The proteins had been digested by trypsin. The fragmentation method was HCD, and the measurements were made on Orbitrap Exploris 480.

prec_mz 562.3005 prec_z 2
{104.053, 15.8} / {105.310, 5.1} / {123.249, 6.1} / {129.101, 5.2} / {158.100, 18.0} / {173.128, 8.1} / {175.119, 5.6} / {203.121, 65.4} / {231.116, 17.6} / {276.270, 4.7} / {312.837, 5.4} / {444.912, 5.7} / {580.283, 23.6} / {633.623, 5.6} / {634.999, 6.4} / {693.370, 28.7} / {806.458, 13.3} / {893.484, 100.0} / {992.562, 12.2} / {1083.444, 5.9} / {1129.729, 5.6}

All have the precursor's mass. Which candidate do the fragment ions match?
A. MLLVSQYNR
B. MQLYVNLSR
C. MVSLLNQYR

C, namely MVSLLNQYR. Matched ions (b and y): 3 for A, 2 for B and 7 for C.

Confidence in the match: near certain
Annotated peaks: 893.484 [y7+], 203.121 [a2+], 693.370 [y5+], 580.283 [y4+], 231.116 [b2+], 104.053 [imm(M)], 806.458 [y6+], 992.562 [y8+], 175.119 [y1+]